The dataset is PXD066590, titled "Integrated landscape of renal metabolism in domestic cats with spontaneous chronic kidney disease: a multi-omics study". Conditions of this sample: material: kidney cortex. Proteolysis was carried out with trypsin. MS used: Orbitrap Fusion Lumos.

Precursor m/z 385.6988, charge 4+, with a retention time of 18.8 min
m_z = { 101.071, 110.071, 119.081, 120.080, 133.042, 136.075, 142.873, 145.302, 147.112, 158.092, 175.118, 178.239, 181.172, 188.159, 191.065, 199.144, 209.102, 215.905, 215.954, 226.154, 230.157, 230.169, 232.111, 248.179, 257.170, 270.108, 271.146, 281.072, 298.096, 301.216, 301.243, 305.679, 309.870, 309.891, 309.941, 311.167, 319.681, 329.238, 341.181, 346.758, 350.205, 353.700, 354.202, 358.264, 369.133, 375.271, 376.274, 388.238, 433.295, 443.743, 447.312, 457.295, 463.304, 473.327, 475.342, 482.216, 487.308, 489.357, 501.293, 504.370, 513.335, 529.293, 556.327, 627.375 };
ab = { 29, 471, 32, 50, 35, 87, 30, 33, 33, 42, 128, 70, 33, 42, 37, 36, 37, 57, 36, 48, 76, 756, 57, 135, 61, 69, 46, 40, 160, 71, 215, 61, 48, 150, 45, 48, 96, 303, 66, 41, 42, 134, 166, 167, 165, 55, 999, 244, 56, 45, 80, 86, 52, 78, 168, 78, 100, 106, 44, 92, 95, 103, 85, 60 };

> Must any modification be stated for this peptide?
Yes, the peptide has carbamidomethylation on C1, carbamidomethylation on C7 and a TMT 6/10/11-plex tag on K11.

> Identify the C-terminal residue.
Lysine, written K.

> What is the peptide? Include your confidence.
C(cam)HALATC(cam)VNHK(tmt)
Chance of being right: 99%

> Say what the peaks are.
{"immonium H": 110.07, "a1": 133.04, "intact tag": 230.17, "y2^2": 257.17, "b2": 298.10, "y3-NH3^2": 305.68, "y1-H2O": 358.26, "b3": 369.13, "y1": 376.27, "y5^2": 443.74, "b4": 482.22, "y2": 513.34, "y3": 627.38}